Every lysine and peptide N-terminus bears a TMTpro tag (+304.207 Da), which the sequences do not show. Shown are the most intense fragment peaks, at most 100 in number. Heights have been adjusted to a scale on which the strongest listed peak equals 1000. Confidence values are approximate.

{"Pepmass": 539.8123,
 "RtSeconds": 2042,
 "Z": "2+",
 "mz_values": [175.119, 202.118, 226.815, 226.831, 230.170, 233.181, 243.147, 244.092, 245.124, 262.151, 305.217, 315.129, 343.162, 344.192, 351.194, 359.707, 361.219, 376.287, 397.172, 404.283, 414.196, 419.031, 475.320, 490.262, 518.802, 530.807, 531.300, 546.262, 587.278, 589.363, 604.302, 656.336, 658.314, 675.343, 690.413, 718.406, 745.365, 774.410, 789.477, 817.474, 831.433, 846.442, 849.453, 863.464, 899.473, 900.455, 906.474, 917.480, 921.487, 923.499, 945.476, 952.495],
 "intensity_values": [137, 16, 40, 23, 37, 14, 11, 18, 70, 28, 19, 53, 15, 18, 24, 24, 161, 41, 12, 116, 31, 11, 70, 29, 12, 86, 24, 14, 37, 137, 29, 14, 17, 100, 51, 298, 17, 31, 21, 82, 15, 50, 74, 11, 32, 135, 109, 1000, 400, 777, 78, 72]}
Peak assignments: 175.119 (y1) | 262.151 (y2) | 361.219 (y3) | 490.262 (y4) | 604.302 (y5) | 675.343 (y6) | 404.283 (b1) | 475.320 (b2) | 589.363 (b3) | 718.406 (b4) | 817.474 (b5) | 245.124 (y2-NH3) | 344.192 (y3-NH3) | 587.278 (y5-NH3) | 658.314 (y6-NH3) | 376.287 (a1) | 690.413 (a4) | 789.477 (a5) | 530.807 (precursor-H2O++) | 531.300 (precursor-NH3++) | 315.129 (internal-ANE) | 343.162 (internal-NEV) | 414.196 (internal-ANEV) | 305.217 (cleaved tag)
Best candidate: VANEVSR
Confidence: 0.99
Mods: only the fixed ones; Formula: C39[13C]7H80N12[15N]2O15; Precursor error: -0.2 ppm; Cleavages seen: 6 of 6; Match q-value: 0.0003; Neutral mass: 1077.610 Da; Residues the ladder does not order: none

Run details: The digesting enzyme was trypsin. Instrument used: Orbitrap Fusion Lumos.